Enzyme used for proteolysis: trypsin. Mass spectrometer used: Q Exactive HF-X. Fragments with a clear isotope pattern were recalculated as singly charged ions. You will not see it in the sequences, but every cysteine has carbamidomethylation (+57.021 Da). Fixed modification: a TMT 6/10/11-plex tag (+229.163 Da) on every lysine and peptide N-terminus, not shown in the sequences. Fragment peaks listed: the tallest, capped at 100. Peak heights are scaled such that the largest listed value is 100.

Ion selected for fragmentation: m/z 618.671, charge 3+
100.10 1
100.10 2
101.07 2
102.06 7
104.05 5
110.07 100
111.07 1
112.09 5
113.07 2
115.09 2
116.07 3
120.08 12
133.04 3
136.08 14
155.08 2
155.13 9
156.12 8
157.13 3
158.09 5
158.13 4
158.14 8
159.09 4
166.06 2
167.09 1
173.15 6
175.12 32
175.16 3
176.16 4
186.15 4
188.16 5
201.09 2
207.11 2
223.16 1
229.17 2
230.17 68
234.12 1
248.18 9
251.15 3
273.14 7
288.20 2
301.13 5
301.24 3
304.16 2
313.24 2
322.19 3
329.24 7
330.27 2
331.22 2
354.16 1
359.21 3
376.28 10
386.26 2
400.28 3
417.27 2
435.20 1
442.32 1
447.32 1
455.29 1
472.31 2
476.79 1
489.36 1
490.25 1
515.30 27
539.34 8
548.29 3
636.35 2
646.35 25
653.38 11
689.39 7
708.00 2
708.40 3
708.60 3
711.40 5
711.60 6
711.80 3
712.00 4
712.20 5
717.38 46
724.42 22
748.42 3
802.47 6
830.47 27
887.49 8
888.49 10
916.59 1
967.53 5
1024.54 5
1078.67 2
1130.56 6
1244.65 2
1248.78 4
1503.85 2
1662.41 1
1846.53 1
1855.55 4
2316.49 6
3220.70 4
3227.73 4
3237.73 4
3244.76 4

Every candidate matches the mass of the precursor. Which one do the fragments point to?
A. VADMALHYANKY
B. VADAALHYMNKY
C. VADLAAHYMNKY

Answer: A

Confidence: 99%
Fragment annotation:
110.07: imm(H)
230.17: intact tag
717.38: b5
830.47: b6
515.30: b3
646.35: b4
724.42: y4
136.08: imm(Y)
653.38: y3
539.34: y2
887.49: y5
689.39: a5
273.14: int(HY-CO)
329.24: b1
802.47: a6
104.05: imm(M)
1024.54: y6
301.13: int(HY)
967.53: b7
400.28: b2
301.24: a1
251.15: int(LH)
322.19: int(ALH)
472.31: int(NK)
636.35: y3-NH3
223.16: int(LH-CO)